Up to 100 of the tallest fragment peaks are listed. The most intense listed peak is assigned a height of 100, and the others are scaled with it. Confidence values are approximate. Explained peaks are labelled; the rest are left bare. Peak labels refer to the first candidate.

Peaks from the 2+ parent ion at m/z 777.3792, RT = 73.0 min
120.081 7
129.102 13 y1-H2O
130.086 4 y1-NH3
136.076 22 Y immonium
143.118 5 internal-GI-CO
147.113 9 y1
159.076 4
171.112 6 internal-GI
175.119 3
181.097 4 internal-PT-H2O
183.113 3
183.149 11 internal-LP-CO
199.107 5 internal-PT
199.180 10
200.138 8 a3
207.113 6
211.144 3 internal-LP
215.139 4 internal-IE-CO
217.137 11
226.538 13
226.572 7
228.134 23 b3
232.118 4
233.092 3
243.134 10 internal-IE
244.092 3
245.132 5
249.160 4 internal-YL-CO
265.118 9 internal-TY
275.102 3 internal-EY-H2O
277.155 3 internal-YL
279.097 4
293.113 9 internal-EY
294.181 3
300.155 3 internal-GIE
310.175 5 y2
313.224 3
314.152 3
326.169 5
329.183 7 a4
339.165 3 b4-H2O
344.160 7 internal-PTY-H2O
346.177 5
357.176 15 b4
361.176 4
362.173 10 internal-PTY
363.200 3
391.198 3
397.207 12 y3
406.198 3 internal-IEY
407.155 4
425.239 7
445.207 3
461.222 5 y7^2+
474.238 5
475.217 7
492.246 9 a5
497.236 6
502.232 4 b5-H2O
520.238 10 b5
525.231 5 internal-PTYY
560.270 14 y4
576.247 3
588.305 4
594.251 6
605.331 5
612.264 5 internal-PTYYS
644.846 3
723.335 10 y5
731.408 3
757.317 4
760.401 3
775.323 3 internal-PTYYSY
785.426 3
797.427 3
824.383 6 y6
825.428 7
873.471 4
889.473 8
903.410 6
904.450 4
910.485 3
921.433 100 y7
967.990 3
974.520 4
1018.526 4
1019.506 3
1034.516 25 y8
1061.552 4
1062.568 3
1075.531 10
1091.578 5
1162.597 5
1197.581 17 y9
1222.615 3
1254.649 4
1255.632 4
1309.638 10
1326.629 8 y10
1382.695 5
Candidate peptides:
1) GGIEYLPTYYSYK (secure, 99%)
PTMs: none
Formula: C75H104N14O22
Share of listed intensity explained: 61%
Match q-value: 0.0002

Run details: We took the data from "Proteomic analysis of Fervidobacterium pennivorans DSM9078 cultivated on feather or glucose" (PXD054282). Source species: Fervidobacterium pennivorans DSM 9078. Sample details: strain: DSM 9078; genome: CP003260. Protein cleavage by trypsin. Mass spectrometer used: Orbitrap Exploris 480.